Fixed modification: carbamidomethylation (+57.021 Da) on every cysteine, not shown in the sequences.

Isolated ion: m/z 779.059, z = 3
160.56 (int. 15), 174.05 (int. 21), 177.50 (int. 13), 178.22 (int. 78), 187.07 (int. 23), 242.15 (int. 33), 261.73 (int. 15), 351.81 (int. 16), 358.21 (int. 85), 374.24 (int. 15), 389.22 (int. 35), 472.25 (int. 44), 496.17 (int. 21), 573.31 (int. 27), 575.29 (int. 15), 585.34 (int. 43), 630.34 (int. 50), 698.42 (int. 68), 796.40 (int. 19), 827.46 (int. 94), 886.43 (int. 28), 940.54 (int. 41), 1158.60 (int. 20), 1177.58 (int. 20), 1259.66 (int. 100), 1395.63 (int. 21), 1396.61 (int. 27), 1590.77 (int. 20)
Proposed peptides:
  GLAFIQDPDGYW[Dioxidation]IEILNPNK (probable)
Molecular formula: C108H159N25O33; Calculated mass: 2334.1532 Da; Cleavages seen: 10 of 19; From protein: Lactoylglutathione lyase (GLO1, Q04760); Protein positions: 160-179; Protein's organism: Homo sapiens; Precursor neutral mass: 2334.155 Da
Assigned peaks:
- b3, 242.15
- y3, 358.21
- b4, 389.22
- y4, 472.25
- y5, 585.34
- y6, 698.42
- y7, 827.46
- y8, 940.54
- y9, 1158.60
- b12, 1395.63
- y13, 1590.77

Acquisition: The biological source of the sample is Homo sapiens. Sample conditions: strain: HEK293T; material: cells; extract: K-ε-GG ubiquitin remnant peptide enrichment. Cleaved with trypsin. Spectra were acquired by HCD fragmentation; the instrument was Orbitrap Fusion Lumos.